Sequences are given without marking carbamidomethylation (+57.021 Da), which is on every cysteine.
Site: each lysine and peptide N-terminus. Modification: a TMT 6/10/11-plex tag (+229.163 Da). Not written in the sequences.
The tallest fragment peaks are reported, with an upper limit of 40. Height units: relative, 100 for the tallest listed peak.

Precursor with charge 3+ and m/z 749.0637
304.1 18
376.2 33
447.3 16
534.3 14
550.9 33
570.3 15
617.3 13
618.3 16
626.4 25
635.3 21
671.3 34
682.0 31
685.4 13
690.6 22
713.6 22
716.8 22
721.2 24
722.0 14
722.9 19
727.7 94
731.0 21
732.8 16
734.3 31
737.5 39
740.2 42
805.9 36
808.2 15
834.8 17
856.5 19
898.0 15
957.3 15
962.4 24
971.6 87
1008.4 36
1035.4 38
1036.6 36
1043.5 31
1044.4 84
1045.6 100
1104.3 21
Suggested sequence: FEELQKETFTTEER
Posterior probability: 99%
Formula: C94[13C]8H159N21[15N]2O33
Calculated mass: 2244.1680 Da
Intensity explained: 22%
Bond coverage: 5 of 13
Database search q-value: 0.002
From protein: 2-oxoadipate dehydrogenase complex component E1 (DHTKD1, Q96HY7)
Location: 150-163
Organism: Homo sapiens
Neutral mass: 2244.169 Da
Stretches of unproven order: F1-Q5, K6-E7, F9-T10, T11-E12, E13-R14
What each peak is:
ion	m/z
y2	304.1
y4	534.3
y5 or b3	635.3
b7++	682.0
y9++	685.4
b8++	732.8
y11++ or b9++	805.9
b10++	856.5
b11-H2O++	898.0
b12++	971.6

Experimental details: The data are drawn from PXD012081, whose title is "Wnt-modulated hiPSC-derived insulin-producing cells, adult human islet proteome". The sample was sourced from Homo sapiens. Recorded for this sample: run type: fraction series; material: hiPSC-derived pancreatic endocrine cells and adult pancreatic islets (mixed in TMT pool); extract: basic pH reversed-phase peptide fraction. Enzyme: trypsin. MS instrument: Orbitrap Fusion | fragmentation: CID. Expect fragment mass errors of up to 0.5 m/z.